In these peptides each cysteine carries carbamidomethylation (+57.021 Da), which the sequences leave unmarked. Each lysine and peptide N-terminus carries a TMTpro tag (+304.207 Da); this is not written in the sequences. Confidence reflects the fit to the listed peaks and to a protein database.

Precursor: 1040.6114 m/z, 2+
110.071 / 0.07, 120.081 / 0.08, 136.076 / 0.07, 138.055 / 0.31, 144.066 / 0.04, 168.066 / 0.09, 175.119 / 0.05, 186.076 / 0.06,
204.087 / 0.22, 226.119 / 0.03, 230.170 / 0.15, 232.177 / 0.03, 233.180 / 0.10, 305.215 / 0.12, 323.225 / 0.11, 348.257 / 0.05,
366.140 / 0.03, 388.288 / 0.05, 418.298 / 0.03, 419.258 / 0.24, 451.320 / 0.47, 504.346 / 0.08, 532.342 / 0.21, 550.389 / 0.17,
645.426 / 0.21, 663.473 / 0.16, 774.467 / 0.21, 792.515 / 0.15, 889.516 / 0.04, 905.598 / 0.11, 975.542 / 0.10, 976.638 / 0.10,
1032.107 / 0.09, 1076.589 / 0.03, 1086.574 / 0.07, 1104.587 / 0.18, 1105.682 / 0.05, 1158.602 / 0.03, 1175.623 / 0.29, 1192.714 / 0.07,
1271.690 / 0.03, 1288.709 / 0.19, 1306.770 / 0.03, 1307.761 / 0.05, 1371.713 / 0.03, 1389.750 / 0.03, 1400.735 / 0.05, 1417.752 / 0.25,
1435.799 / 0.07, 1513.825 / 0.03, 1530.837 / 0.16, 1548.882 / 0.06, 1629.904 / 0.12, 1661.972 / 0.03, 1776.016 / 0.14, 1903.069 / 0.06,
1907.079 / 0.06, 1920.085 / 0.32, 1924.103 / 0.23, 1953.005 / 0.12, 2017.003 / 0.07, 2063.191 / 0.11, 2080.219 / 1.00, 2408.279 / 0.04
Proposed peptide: NILENSEALELVK
Confidence: firm, 99%
Chemical formula: C80[13C]14H160N18[15N]4O29
Calculated mass: 2079.2073 Da
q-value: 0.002
Residues the ladder does not order: none
Ion assignments: 305.22 -> tag ion, 419.26 -> b1, 451.32 -> y1, 504.35 -> a2, 532.34 -> b2, 550.39 -> y2, 645.43 -> b3, 663.47 -> y3, 774.47 -> b4, 792.52 -> y4, 905.60 -> y5, 975.54 -> b6, 976.64 -> y6, 1032.11 -> parent-NH3++, 1076.59 -> a7, 1086.57 -> b7-H2O, 1104.59 -> b7, 1105.68 -> y7, 1158.60 -> b8-NH3, 1175.62 -> b8, 1192.71 -> y8, 1271.69 -> b9-NH3, 1288.71 -> b9, 1389.75 -> a10, 1400.74 -> b10-NH3, 1417.75 -> b10, 1435.80 -> y10, 1530.84 -> b11, 1548.88 -> y11, 1629.90 -> b12, 1661.97 -> y12, 2080.22 -> parent

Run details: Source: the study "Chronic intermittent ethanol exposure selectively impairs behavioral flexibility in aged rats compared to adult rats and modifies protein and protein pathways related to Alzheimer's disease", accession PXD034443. Origin (species): Rattus norvegicus. Recorded for this sample: material: hippocampus; time: young adult (8 weeks old at start); tmt mix: ethanol gavage and water gavage rats; fraction: 1. Protease for the digest: trypsin. Source instrument: Q Exactive HF.